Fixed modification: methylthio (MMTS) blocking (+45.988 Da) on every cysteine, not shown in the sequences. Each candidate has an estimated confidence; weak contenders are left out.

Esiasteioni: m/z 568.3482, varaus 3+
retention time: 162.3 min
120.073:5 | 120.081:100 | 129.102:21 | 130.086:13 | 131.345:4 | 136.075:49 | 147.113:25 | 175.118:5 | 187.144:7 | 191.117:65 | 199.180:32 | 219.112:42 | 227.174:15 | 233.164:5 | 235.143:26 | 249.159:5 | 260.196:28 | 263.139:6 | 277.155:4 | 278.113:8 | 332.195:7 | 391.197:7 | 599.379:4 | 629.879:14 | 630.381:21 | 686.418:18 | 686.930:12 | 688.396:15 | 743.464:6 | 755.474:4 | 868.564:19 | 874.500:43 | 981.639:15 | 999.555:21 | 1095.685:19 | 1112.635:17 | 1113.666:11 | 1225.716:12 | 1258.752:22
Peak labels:
* 147.11 = y(1) +K
* 260.20 = y(2) +L
* 599.38 = y(5) +PLE
* 755.47 = y(6) +R
* 868.56 = y(7) +L
* 981.64 = y(8) +I
* 1095.69 = y(9) +N
* 1258.75 = y(10) +Y
* 629.88 = y(10)^2
* 686.42 = y(11)^2 +I
* 219.11 = b(2) +AF
* 332.20 = b(3) +I
* 129.10 = y(1)-18
* 130.09 = y(1)-17
* 191.12 = a(2)
* 199.18 = int II-28
* 227.17 = int II
* 249.16 = int IY-28
* 277.16 = int IY
* 278.11 = int YN
* 391.20 = int IYN
* 120.08 = F immonium
* 136.08 = Y immonium
Top candidate: AFIIYNILRPLELK
Match confidence: 0.99
Modifications: none
Mass error: +2.7 ppm
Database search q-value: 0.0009
Protein match: Purine-cytosine permease FCY2 (FCY2, P17064)
Measured neutral mass: 1702.023 Da
Termini: one end was not made by the enzyme
Order taken from the database: A1-F2, P10-E12

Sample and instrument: In terms of species, the sample is from Saccharomyces cerevisiae. Conditions of this sample: material: whole cell lysate, affinity pulldown eluate; medium: YPD; time: mid-exponential phase. Enzyme used for proteolysis: trypsin. Acquisition instrument: Q Exactive.